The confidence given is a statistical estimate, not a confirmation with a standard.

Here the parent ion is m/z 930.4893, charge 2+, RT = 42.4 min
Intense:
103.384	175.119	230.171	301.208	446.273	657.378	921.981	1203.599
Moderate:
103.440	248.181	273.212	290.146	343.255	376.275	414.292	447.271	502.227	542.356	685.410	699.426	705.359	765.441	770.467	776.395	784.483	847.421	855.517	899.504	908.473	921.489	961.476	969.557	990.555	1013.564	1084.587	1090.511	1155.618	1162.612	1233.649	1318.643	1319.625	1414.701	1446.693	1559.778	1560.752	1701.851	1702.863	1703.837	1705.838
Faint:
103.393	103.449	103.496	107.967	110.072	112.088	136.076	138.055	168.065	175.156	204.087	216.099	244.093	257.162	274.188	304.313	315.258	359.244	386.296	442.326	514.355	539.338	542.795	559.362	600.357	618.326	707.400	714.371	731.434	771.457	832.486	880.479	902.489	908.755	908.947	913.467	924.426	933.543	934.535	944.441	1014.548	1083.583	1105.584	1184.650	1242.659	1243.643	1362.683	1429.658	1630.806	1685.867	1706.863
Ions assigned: 175.119: y1, 274.188: y2, 446.273: y4, 618.326: y6, 705.359: y7, 776.395: y8, 847.421: y9, 961.476: y10, 1090.511: y11, 1203.599: y12, 1318.643: y13, 1446.693: y14, 1559.778: y15, 301.208: b1, 414.292: b2, 542.356: b3, 657.378: b4, 770.467: b5, 899.504: b6, 1013.564: b7, 1084.587: b8, 1155.618: b9, 1242.659: b10, 1414.701: b12, 1685.867: b15, 257.162: y2-NH3, 944.441: y10-NH3, 1429.658: y14-NH3, 273.212: a1, 386.296: a2, 514.355: a3, 921.489: p-H2O 2+, 921.981: p-NH3 2+, 216.099: internal ASG, 244.093: internal QD, 112.088: imm R-NH3, 230.171: tag ion
ID: [TMT6plex]-ALQDLENAASGDATVR 0.99
Mods: a TMT 6/10/11-plex tag on the N-terminus
Chemical formula: C74[13C]4H131N22[15N]O29
Precursor mass error: +2.8 ppm
Bonds covered: 13 of 15

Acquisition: Taxonomy: Rattus norvegicus. Conditions of this sample: material: adenohypophysis; multiplexed conditions: negative control and GnRH (gonadorelin) treated. enzyme=trypsin. The fragmentation method was HCD, and the measurements were made on Q Exactive HF.